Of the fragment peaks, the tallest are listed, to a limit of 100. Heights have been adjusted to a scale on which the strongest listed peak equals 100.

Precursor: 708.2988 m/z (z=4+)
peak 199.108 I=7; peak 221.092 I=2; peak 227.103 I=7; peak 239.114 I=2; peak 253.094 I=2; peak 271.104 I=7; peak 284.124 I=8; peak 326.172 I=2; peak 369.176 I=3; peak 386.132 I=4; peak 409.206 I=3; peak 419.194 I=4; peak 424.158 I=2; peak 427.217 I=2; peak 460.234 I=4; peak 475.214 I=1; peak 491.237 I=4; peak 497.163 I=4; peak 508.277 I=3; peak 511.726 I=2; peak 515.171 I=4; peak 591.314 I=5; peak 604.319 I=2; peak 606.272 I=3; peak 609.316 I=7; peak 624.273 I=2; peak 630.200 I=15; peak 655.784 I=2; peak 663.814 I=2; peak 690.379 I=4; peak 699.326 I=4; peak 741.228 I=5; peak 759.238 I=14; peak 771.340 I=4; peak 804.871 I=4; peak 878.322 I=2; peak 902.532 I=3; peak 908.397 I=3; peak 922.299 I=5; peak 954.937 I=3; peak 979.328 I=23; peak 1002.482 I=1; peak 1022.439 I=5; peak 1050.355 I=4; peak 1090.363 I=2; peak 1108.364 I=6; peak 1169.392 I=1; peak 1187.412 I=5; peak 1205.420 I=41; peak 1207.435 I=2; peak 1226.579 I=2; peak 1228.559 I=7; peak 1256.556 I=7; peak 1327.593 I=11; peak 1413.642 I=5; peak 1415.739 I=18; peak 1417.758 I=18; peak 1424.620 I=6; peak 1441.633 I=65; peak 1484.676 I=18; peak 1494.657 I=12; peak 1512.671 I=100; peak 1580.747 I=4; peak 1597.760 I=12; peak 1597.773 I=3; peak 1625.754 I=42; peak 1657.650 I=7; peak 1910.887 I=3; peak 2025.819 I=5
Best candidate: DGNHSLFHNPHANALPEGYEDEDDH (99%)
Modifications: none; Precursor error: +0.3 ppm; Matched intensity: 80%; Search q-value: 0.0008; Protein match: Cytochrome c oxidase polypeptide VIa (NEMVEDRAFT_v1g236477, A7RMA3); Protein positions: 93-117; Measured neutral mass: 2829.166 Da; Residues whose order the peaks leave open: D1-H4, S5-L6, P10-H11, D24-H25
Peak assignments: {"y2": 271.104, "y3": 386.132, "y4": 515.171, "y5": 630.200, "y6": 759.238, "y7": 922.299, "y8": 979.328, "y9": 1108.364, "y10": 1205.420, "b4": 424.158, "b6": 624.273, "b7": 771.340, "b8": 908.397, "b9": 1022.439, "b9^2": 511.726, "b11": 1256.556, "b12": 1327.593, "b13": 1441.633, "b14": 1512.671, "b15": 1625.754, "b18^2": 954.937, "y2-18": 253.094, "y4-18": 497.163, "y6-18": 741.228, "y9-18": 1090.363, "y10-18": 1187.412, "b12-17^2": 655.784, "b13-17": 1424.620, "b14-18": 1494.657, "b15-17^2": 804.871, "a11": 1228.559, "a13": 1413.642, "a14": 1484.676, "a15": 1597.760, "internal PE-28": 199.108, "internal GY": 221.092, "internal PE": 227.103, "internal PEG": 284.124, "internal PHANA": 491.237, "internal PHANAL": 604.319}

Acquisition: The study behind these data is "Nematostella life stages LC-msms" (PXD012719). Sample: Nematostella vectensis. Digestion: trypsin. The data come from Q Exactive. The peak lists were processed by MaxQuant, which moves fragments of known charge to their 1+ m/z.